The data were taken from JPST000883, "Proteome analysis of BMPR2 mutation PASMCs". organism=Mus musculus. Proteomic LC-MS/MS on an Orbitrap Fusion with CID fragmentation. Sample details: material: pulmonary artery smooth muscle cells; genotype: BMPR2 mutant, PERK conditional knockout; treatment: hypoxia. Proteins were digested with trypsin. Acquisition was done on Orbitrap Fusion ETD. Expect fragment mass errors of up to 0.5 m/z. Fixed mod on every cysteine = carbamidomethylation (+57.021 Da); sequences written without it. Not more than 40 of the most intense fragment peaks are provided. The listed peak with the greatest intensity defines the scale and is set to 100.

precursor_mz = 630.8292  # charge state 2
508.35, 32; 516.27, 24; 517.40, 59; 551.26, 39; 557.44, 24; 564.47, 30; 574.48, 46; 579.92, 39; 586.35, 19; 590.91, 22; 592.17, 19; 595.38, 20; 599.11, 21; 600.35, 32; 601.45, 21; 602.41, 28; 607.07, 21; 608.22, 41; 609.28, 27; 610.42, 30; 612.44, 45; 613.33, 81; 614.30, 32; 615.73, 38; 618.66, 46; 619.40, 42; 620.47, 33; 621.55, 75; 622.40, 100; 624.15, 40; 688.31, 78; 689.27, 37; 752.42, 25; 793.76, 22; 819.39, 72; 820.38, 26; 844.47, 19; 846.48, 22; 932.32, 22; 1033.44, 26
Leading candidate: INTLMHYNVR
Match confidence: near certain, 99%
Calculated monoisotopic mass: 1259.6445 Da
Bonds covered: 6 of 9
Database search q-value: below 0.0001
Measured neutral mass: 1259.644 Da
Residues the ladder does not order: Y7-R10
Annotation:
m/z 517.40: y8++
m/z 551.26: y4
m/z 574.48: y9++
m/z 621.55: p-H2O++
m/z 688.31: y5
m/z 689.27: y5 M+1
m/z 819.39: y6
m/z 820.38: y6 M+1
m/z 932.32: y7
m/z 1033.44: y8